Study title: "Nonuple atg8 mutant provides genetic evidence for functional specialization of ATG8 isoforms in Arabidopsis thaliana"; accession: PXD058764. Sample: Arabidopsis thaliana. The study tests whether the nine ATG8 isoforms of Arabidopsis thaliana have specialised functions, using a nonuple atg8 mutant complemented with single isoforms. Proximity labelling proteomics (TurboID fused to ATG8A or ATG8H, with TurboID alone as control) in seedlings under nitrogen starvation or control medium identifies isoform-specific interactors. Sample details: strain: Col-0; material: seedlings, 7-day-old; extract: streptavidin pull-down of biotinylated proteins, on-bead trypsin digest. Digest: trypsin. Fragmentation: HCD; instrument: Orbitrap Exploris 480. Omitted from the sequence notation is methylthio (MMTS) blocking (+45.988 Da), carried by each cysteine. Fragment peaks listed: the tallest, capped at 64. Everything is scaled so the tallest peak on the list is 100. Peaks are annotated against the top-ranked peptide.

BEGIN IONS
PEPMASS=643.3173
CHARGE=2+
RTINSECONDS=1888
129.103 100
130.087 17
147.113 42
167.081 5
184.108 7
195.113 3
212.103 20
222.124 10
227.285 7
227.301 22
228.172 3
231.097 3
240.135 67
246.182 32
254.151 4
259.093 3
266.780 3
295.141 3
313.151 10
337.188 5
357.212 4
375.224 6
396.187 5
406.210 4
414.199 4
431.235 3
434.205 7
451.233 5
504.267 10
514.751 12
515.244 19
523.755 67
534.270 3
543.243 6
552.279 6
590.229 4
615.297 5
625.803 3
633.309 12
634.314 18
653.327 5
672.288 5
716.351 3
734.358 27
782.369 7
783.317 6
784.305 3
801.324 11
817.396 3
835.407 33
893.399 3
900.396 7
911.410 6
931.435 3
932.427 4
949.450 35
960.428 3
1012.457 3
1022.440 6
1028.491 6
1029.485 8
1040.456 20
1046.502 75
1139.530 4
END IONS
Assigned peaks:
| m/z | ion |
|---|---|
| 147.113 | y1 |
| 246.182 | y2 |
| 375.224 | y3 |
| 504.267 | y4 |
| 633.309 | y5 |
| 734.358 | y6 |
| 835.407 | y7 |
| 949.450 | y8 |
| 1046.502 | y9 |
| 523.755 | y9 2+ |
| 240.135 | b2 |
| 337.188 | b3 |
| 451.233 | b4 |
| 552.279 | b5 |
| 653.327 | b6 |
| 782.369 | b7 |
| 911.410 | b8 |
| 1040.456 | b9 |
| 1139.530 | b10 |
| 129.103 | y1-H2O |
| 130.087 | y1-NH3 |
| 228.172 | y2-H2O |
| 357.212 | y3-H2O |
| 615.297 | y5-H2O |
| 716.351 | y6-H2O |
| 817.396 | y7-H2O |
| 931.435 | y8-H2O |
| 932.427 | y8-NH3 |
| 1028.491 | y9-H2O |
| 1029.485 | y9-NH3 |
| 514.751 | y9-H2O 2+ |
| 515.244 | y9-NH3 2+ |
| 222.124 | b2-H2O |
| 434.205 | b4-NH3 |
| 534.270 | b5-H2O |
| 893.399 | b8-H2O |
| 1022.440 | b9-H2O |
| 1012.457 | a9 |
| 634.314 | precursor-H2O 2+ |
| 184.108 | int. PN-CO |
| 212.103 | int. PN |
| 231.097 | int. TE |
| 259.093 | int. EE |
| 295.141 | int. PNT-H2O |
| 313.151 | int. PNT |
| 414.199 | int. PNTT |
| 543.243 | int. PNTTE |
| 672.288 | int. PNTTEE |
Possible sequences:
#1 [Gln->pyro-Glu]-QKPNTTEEEVK (prob. 99%)
Modifications: cyclisation to pyroglutamate on the N-terminus | Mass error: +0.2 ppm | Intensity explained: 89% | Cleavages seen: 9 of 10 | Neutral mass: 1284.620 Da | Order not fixed by the main ion series: Q1-K2